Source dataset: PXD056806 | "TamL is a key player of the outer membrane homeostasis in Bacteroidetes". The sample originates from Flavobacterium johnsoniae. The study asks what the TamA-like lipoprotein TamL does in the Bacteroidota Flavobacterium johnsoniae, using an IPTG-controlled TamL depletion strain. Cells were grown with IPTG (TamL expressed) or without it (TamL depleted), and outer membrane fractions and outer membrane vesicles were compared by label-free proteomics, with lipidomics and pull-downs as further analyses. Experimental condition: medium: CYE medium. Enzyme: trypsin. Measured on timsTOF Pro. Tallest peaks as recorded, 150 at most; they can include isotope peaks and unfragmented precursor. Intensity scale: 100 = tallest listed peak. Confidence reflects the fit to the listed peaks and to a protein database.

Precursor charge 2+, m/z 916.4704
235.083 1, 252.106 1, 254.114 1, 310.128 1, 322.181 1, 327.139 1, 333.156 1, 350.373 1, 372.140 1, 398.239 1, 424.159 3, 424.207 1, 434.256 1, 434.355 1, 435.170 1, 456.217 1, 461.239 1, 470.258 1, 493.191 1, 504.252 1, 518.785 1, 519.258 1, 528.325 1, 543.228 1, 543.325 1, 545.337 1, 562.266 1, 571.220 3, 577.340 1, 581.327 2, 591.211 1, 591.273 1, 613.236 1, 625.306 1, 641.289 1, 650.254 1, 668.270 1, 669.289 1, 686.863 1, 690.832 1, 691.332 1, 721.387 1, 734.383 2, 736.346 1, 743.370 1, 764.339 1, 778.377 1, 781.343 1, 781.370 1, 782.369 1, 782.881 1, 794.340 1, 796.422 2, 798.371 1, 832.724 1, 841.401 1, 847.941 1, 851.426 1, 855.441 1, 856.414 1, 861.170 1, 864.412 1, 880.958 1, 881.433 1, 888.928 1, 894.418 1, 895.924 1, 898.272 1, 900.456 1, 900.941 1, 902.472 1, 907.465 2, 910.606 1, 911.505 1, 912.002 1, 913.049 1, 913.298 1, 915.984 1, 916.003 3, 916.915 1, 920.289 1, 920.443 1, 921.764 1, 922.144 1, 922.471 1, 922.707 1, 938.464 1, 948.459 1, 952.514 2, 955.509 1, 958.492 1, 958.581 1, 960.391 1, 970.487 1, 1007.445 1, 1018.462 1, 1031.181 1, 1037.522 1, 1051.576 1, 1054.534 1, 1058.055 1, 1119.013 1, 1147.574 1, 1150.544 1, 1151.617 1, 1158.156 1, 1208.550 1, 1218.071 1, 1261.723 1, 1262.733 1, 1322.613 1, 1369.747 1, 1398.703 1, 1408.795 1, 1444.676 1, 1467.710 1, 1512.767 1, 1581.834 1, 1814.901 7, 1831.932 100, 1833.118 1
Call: HNGDFPIVGVNTFLSSK, probability 90%
Mass error: -0.1 ppm | Bond coverage: 11 of 16 | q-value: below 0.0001 | Protein match: Fused isobutyryl-CoA mutase (icmF, A0A1J7CIH4) | Residues: 1046-1062 | Neutral mass: 1830.926 Da
Ions assigned: 434.256 = y4, 581.327 = y5, 796.422 = y7, 952.514 = y9, 1051.576 = y10, 1261.723 = y12, 1408.795 = y13, 847.941 = y16++, 252.106 = b2, 424.159 = b4, 571.220 = b5, 668.270 = b6, 781.370 = b7, 1150.544 = b11, 1398.703 = b13, 235.083 = b2-NH3, 764.339 = b7-NH3, 920.443 = b9-NH3, 690.832 = b13-H2O++, 543.228 = a5, 907.465 = precursor-H2O++, 1831.932 = precursor, 691.332 = b13-H2O++ M+1, 782.369 = b7 M+1, 1262.733 = y12 M+1